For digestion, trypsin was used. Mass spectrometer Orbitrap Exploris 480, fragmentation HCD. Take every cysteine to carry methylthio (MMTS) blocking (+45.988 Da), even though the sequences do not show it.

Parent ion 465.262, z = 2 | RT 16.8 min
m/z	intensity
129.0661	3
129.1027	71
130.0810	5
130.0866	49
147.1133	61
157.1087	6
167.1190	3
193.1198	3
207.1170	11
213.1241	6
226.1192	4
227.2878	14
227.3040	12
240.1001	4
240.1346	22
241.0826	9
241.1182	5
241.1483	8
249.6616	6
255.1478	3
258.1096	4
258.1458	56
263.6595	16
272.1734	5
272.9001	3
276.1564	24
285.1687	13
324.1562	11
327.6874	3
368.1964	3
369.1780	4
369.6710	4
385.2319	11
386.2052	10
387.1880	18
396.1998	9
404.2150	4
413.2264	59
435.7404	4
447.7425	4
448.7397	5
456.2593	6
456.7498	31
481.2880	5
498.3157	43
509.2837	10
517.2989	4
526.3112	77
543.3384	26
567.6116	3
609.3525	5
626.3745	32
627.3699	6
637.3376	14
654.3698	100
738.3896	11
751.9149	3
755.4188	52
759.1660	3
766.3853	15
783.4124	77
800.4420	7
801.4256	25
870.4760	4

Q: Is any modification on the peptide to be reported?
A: No, none.

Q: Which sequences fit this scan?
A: RQQLQEK
Confidence in the match: 98%

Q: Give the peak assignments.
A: b5 at 654.3698, b4 at 526.3112, b6 at 783.4124, y1-H2O at 129.1027, y1 at 147.1133, b3 at 413.2264, y2-H2O at 258.1458, a6 at 755.4188, y1-NH3 at 130.0866, a4 at 498.3157, a5 at 626.3745, precursor-NH3++ at 456.7498, y2 at 276.1564, y3-NH3 at 387.1880, b4++ at 263.6595, b6-NH3 at 766.3853, b5-NH3 at 637.3376, b2 at 285.1687, a3 at 385.2319, b4-NH3 at 509.2837, y3-H2O at 386.2052, b3-NH3 at 396.1998, precursor-H2O++ at 456.2593, y4 at 517.2989, QE-H2O internal at 240.1001, QE internal at 258.1096, y3 at 404.2150, b5++ at 327.6874, b4-NH3++ at 255.1478

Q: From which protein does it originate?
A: Protein ROOT HAIR DEFECTIVE 3 (RHD3, P93042), residues 352 to 358; the same sequence is also encoded elsewhere (other genes: 2).

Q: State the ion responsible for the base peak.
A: Peak at m/z 654.3698, assigned b5: the first 5 residues (RQQLQ), charge 1+.